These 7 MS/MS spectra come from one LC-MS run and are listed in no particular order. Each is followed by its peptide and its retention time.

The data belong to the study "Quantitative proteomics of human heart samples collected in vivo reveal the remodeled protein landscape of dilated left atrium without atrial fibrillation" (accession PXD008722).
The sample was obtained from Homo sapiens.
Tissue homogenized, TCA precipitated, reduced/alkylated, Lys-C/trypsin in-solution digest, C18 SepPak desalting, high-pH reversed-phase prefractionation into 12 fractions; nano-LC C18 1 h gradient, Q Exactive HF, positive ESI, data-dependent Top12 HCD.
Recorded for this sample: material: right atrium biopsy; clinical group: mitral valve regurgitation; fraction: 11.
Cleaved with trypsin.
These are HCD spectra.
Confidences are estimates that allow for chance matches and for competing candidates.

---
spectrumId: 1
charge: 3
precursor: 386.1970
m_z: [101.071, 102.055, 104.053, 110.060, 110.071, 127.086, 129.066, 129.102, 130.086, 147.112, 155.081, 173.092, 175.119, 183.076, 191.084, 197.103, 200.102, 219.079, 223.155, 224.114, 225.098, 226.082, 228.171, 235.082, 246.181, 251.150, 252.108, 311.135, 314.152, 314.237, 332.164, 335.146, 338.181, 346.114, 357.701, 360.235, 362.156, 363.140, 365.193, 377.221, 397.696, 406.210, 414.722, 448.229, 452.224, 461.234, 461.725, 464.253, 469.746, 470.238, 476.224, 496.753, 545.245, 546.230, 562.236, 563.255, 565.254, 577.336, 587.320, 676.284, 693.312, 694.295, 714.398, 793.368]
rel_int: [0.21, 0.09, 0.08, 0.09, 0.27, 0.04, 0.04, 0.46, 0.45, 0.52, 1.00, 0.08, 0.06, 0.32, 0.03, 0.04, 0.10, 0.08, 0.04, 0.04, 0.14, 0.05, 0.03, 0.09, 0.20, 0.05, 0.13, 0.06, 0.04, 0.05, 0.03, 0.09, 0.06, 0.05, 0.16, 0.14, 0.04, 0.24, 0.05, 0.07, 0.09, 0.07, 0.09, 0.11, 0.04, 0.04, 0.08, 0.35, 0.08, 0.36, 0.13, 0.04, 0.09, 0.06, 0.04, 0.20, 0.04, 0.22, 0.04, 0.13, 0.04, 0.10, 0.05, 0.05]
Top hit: EAQNHISMVK, secure
Peak annotations:
  147.112 y1
  246.181 y2
  377.221 y3
  464.253 y4
  577.336 y5
  714.398 y6
  357.701 y6++
  414.722 y7++
  129.102 y1-H2O
  130.086 y1-NH3
  228.171 y2-H2O
  224.114 y4-NH3++
  406.210 y7-NH3++
  469.746 y8-H2O++
  470.238 y8-NH3++
  183.076 b2-H2O
  311.135 b3-H2O
  562.236 b5-H2O
  102.055 a1
  173.092 a2
  191.084 internal SM-CO
  200.102 internal AQ
  219.079 internal SM
  223.155 internal HI-CO
  251.150 internal HI
  252.108 internal NH
  314.152 internal ISM-H2O
  332.164 internal ISM
  338.181 internal HIS
  365.193 internal NHI
  452.224 internal NHIS
  101.071 imm(Q)
  104.053 imm(M)
  110.071 imm(H)
tR = 12.1 min

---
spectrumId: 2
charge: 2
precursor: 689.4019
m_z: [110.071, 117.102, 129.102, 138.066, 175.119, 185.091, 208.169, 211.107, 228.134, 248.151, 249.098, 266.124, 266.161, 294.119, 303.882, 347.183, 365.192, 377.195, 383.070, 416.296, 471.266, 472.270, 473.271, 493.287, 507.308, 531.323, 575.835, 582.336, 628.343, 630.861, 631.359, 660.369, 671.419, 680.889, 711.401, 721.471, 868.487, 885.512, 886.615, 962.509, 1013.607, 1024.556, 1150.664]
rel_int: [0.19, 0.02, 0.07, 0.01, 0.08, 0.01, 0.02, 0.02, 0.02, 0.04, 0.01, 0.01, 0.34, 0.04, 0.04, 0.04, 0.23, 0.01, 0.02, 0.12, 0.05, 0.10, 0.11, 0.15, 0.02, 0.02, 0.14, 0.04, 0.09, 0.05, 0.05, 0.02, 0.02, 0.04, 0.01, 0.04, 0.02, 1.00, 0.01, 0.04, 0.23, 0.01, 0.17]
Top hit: VQHKPKEDKLR, secure
Peak annotations:
  175.119 y1
  416.296 y3
  531.323 y4
  660.369 y5
  885.512 y7
  1013.607 y8
  507.308 y8++
  1150.664 y9
  575.835 y9++
  228.134 b2
  365.192 b3
  493.287 b4
  962.509 b8
  868.487 y7-NH3
  630.861 y10-H2O++
  631.359 y10-NH3++
  211.107 b2-NH3
  347.183 b3-H2O
  680.889 prec-NH3++
  266.124 internal QH
  266.161 internal HK
  711.401 internal PKEDKL
  110.071 imm(H)
tR = 5.4 min

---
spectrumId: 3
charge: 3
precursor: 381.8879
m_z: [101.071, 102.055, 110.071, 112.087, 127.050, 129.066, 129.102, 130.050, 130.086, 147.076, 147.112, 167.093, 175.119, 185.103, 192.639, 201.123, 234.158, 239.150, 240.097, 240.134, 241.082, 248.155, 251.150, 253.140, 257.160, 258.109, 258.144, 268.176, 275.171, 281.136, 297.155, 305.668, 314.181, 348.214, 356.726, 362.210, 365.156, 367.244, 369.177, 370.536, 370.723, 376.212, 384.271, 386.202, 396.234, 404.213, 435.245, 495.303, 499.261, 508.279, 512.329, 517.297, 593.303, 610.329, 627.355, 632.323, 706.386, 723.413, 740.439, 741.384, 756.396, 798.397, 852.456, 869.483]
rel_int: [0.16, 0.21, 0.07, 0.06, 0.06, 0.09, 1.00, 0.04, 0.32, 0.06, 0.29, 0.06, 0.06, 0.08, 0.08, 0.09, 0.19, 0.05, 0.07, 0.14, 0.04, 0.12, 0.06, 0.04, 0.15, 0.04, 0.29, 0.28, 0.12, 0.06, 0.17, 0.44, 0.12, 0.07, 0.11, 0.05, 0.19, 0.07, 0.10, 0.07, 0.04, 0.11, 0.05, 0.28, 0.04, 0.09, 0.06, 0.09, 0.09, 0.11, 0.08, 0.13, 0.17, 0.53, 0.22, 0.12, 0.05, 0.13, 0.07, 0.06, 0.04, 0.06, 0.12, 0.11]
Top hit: KRVQDLEQK, secure
Peak annotations:
  147.112 y1
  275.171 y2
  404.213 y3
  517.297 y4
  632.323 y5
  508.279 y8++
  384.271 b3
  192.639 b3++
  512.329 b4
  627.355 b5
  314.181 b5++
  740.439 b6
  370.723 b6++
  869.483 b7
  435.245 b7++
  129.102 y1-H2O
  130.086 y1-NH3
  257.160 y2-H2O
  258.144 y2-NH3
  386.202 y3-H2O
  268.176 b2-NH3
  367.244 b3-NH3
  495.303 b4-NH3
  248.155 b4-NH3++
  610.329 b5-NH3
  305.668 b5-NH3++
  723.413 b6-NH3
  362.210 b6-NH3++
  852.456 b7-NH3
  376.212 prec-NH3+++
  240.097 internal EQ-H2O
  258.109 internal EQ
  499.261 internal RVQD
  101.071 imm(Q)
  102.055 imm(E)
  112.087 imm(R-NH3)
tR = 6.6 min

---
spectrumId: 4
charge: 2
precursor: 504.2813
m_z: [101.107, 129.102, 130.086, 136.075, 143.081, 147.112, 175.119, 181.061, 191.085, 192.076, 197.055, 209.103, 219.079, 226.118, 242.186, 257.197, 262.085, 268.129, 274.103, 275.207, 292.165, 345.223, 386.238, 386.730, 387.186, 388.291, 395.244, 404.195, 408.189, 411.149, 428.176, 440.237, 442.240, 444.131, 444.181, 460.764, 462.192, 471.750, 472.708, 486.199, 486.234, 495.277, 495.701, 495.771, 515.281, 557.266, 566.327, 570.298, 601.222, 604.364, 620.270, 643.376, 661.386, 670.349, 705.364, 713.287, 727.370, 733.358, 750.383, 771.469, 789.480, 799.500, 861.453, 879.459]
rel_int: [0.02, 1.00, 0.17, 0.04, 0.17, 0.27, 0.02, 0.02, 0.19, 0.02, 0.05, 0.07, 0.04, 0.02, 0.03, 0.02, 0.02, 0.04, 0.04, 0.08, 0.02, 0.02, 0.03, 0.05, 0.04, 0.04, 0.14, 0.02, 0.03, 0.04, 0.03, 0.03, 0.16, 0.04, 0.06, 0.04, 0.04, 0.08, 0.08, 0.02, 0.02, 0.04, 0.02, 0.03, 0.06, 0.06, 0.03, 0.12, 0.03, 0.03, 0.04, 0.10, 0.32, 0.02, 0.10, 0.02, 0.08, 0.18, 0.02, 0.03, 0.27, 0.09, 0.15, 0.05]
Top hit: SMKGSELKK, secure
Peak annotations:
  147.112 y1
  275.207 y2
  388.291 y3
  604.364 y5
  661.386 y6
  789.480 y7
  395.244 y7++
  460.764 y8++
  219.079 b2
  404.195 b4
  620.270 b6
  733.358 b7
  861.453 b8
  129.102 y1-H2O
  130.086 y1-NH3
  257.197 y2-H2O
  643.376 y6-H2O
  771.469 y7-H2O
  386.238 y7-H2O++
  386.730 y7-NH3++
  191.085 a2
  495.277 prec-H2O++
  495.771 prec-NH3++
  242.186 internal LK
  274.103 internal GSE
  387.186 internal GSEL
  101.107 imm(K)
tR = 4.0 min

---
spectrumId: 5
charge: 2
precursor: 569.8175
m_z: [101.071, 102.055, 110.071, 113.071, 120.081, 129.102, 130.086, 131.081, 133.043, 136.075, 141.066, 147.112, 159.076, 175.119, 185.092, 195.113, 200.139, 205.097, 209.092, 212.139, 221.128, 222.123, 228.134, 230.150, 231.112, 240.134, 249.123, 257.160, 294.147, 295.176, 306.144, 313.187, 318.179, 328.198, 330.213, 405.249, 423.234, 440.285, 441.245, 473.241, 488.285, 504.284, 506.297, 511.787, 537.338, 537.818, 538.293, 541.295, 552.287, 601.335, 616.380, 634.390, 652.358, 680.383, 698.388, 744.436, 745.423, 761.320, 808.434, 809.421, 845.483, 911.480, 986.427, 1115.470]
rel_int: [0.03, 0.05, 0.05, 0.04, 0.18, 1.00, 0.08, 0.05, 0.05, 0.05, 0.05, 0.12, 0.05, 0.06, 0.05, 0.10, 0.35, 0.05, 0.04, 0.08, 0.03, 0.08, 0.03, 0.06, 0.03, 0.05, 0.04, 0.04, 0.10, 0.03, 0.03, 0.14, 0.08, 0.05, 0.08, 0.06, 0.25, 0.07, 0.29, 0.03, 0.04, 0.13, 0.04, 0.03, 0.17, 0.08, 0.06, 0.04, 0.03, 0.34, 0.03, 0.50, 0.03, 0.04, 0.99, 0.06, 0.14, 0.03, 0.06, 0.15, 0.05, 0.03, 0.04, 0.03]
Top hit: [Acetyl]-AAKQPPPLM[Oxidation]K, secure
Peak annotations:
  147.112 y1
  294.147 y2
  504.284 y4
  601.335 y5
  698.388 y6
  185.092 b2
  313.187 b3
  441.245 b4
  538.293 b5
  318.179 b6++
  845.483 b8
  129.102 y1-H2O
  130.086 y1-NH3
  230.150 y2-CH4SO
  440.285 y4-CH4SO
  537.338 y5-CH4SO
  634.390 y6-CH4SO
  809.421 y7-NH3
  295.176 b3-H2O
  423.234 b4-H2O
  537.818 prec-CH4SO++
  328.198 internal AKQ
  405.249 internal PPPL
  552.287 internal PPPLM[Oxidation]
  101.071 imm(Q)
tR = 16.0 min

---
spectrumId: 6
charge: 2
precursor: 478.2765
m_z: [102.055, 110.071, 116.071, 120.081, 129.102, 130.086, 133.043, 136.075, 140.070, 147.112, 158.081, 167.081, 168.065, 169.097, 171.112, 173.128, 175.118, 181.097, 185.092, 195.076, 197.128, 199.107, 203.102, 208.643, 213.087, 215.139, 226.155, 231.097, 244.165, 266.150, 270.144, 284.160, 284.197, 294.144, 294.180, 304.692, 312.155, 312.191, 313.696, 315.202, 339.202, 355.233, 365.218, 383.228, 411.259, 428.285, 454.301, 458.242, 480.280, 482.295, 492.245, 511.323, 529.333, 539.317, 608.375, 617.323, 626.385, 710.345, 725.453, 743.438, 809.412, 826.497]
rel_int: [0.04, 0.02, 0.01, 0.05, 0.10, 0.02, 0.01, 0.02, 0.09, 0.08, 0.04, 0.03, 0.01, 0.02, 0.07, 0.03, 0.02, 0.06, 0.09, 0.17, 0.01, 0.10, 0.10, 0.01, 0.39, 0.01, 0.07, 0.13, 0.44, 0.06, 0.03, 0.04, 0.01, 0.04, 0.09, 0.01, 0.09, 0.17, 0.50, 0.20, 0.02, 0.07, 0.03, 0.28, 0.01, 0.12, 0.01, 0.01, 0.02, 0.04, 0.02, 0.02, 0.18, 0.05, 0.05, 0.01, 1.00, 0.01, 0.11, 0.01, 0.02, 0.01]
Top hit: ETVPTLAPK, secure
Peak annotations:
  147.112 y1
  244.165 y2
  315.202 y3
  428.285 y4
  529.333 y5
  626.385 y6
  313.696 y6++
  725.453 y7
  826.497 y8
  231.097 b2
  129.102 y1-H2O
  130.086 y1-NH3
  226.155 y2-H2O
  411.259 y4-NH3
  511.323 y5-H2O
  608.375 y6-H2O
  304.692 y6-H2O++
  213.087 b2-H2O
  312.155 b3-H2O
  102.055 a1
  203.102 a2
  169.097 internal AP
  171.112 internal PT-CO
  181.097 internal PT-H2O
  197.128 internal VP
  199.107 internal PT
  215.139 internal TL
  294.180 internal PTL-H2O
  312.191 internal PTL
  383.228 internal PTLA
  480.280 internal PTLAP
tR = 23.9 min

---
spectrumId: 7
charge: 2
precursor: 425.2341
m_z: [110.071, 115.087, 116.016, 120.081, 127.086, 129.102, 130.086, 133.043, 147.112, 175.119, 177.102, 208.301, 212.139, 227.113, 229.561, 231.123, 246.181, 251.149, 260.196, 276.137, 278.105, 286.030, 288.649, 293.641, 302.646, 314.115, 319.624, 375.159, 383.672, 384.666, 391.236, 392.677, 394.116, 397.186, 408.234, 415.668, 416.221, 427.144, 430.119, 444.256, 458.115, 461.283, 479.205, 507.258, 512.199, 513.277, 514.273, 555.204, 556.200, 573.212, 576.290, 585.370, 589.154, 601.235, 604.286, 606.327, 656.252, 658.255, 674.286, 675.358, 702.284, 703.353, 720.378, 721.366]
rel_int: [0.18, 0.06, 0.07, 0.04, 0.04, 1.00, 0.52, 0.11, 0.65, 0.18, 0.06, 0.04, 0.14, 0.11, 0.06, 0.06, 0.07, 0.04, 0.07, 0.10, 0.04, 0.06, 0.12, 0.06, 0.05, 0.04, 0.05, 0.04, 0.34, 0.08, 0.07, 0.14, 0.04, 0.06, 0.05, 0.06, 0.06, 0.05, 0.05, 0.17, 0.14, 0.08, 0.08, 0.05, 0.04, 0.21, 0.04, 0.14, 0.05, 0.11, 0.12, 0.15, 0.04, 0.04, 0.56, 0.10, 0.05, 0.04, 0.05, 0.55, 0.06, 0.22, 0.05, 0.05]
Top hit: SRVTC[Carbamidomethyl]VK, secure
Peak annotations:
  147.112 y1
  246.181 y2
  507.258 y4
  606.327 y5
  444.256 b4
  604.286 b5
  302.646 b5++
  703.353 b6
  129.102 y1-H2O
  130.086 y1-NH3
  227.113 b2-NH3
  293.641 b5-H2O++
  576.290 a5
  675.358 a6
  133.043 imm(C(cam))
tR = 5.5 min